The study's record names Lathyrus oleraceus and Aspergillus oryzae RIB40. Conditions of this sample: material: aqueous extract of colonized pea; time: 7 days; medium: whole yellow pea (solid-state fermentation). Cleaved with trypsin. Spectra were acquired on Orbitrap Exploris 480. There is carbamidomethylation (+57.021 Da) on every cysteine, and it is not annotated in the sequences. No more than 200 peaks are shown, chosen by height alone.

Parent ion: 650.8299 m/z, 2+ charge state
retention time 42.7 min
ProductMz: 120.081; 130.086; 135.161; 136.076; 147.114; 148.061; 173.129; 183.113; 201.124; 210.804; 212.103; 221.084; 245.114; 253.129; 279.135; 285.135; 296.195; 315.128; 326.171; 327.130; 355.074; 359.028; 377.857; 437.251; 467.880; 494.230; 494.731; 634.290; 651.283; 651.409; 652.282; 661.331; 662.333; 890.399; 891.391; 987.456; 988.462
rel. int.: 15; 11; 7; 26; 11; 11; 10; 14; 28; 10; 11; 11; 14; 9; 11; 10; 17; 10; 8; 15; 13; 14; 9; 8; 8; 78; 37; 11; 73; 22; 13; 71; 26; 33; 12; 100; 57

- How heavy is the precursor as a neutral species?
  Taking the proton mass 1.00728 off the m/z and then multiplying by 2 gives 1299.645 Da.

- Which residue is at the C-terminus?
  Y = tyrosine.

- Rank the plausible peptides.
  VTIPNDPERPY (99%)

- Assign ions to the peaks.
    136.076 imm(Y)
  173.129 a2
  183.113 b2-H2O
  201.124 b2
  212.103 internal PN
  279.135 y2
  296.195 b3-H2O
  327.130 internal PND
  494.230 y8^2
  494.731 y8^2+i
  661.331 y5
  662.333 y5+i
  890.399 y7
  987.456 y8
  988.462 y8+i

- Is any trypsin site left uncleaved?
  Zero.

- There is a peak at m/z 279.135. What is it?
  m/z 279.135 = y2; the last 2 residues (PY), charge 1+.

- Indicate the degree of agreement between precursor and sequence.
  Against the calculated m/z of 650.8302, the error is -0.5 ppm.

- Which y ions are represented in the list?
  y2, y5, y7 and y8.